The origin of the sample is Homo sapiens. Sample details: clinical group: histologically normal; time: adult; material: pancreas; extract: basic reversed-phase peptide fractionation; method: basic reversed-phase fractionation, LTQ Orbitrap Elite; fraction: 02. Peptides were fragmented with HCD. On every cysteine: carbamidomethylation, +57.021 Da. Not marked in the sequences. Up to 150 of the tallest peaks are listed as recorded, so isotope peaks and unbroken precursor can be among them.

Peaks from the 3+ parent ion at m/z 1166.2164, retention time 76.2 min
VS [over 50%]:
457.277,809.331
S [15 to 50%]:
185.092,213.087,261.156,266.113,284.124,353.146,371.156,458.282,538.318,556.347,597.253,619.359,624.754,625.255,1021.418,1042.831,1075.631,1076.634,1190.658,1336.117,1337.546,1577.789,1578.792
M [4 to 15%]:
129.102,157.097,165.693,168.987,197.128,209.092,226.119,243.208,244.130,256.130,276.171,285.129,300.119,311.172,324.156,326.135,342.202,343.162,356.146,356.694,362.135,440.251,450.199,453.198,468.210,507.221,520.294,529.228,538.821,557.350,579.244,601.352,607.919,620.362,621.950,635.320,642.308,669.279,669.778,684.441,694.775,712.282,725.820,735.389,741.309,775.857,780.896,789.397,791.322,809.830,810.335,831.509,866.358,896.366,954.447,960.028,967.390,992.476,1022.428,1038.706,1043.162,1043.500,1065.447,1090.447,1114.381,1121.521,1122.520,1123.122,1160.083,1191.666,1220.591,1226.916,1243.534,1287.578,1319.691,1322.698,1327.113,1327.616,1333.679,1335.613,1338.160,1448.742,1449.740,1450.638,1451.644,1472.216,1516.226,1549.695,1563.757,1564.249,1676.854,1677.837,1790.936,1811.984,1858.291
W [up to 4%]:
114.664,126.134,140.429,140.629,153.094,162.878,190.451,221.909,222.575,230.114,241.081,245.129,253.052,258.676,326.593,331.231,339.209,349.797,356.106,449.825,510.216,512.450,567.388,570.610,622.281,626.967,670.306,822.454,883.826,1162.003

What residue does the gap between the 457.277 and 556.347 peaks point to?
A gap of 99.070 fits valine (V), residue mass 99.068.

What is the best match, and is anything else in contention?
* N[Deamidated]PASPPEEGSPDPDSTGALVEEEDPFFKVPVNK 0.98

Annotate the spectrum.
y1-H2O	129.102
a2	185.092
int(VP)	197.128
b2	213.087
int(TGA)	230.114
y2-NH3	244.130
int(PF)	245.129
a3	256.130
y2	261.156
b3-H2O	266.113
int(FK)	276.171
b3	284.124
b3 13C	285.129
int(SPD)	300.119
int(PVN)	311.172
int(PPE)	324.156
int(LVE)	342.202
a4	343.162
b4-H2O	353.146
int(PEE)	356.146
b4	371.156
y4-NH3	440.251
b5-H2O	450.199
int(PPEE)	453.198
y4	457.277
y4 13C	458.282
b5	468.210
int(DPFF)	507.221
int(PFFK)	520.294
int(PDSTGA)	529.228
y9 2+	538.318
y9 2+ 13C	538.821
y5	556.347
y5 13C	557.350
int(PPEEGS)	597.253
int(PFFKV)	619.359
int(PFFKV) 13C	620.362
y6	684.441
y13 2+	789.397
y7	831.509
y9	1075.631
y9 13C	1076.634
y10	1190.658
y10 13C	1191.666
y11	1319.691
y12	1448.742
y12 13C	1449.740
y29 2+	1563.757
y29 2+ 13C	1564.249
y13	1577.789
y13 13C	1578.792
y14	1676.854